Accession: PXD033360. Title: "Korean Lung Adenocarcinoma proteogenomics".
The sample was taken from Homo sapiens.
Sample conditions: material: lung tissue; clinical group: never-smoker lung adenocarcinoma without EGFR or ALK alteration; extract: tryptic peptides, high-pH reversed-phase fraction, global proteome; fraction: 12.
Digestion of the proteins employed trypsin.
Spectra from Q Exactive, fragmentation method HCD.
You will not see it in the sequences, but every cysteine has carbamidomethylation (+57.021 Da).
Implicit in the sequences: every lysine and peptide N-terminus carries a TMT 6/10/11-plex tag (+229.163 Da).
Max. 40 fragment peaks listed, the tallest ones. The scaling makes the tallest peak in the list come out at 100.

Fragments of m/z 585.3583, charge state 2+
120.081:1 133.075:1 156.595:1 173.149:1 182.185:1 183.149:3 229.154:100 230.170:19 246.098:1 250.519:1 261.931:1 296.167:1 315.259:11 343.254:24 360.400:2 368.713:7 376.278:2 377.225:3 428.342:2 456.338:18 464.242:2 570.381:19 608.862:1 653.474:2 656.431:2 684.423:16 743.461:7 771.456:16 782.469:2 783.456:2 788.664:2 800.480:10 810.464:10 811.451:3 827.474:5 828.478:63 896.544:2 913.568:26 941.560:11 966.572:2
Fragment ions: 229.154 (y2 +PI), 343.254 (b1 +I), 456.338 (b2 +L), 570.381 (b3 +N), 684.423 (b4 +N), 771.456 (b5 +S), 828.478 (b6 +G), 941.560 (b7 +L), 810.464 (b6-H2O), 811.451 (b6-NH3), 315.259 (a1), 428.342 (a2), 656.431 (a4), 743.461 (a5), 800.480 (a6), 913.568 (a7), 230.170 (tag ion)
Leading candidate: ILNNSGLPI
Confidence: almost certain
Modifications: only the fixed ones
Molecular formula: C50[13C]4H93N12[15N]O15
Calculated mass: 1168.7019 Da
Bond coverage: 7 of 8
From protein: Succinate--CoA ligase [GDP-forming] subunit beta, mitochondrial (SUCLG2, Q96I99)
Residues: 404-412
Order not fixed by the main ion series: P8-I9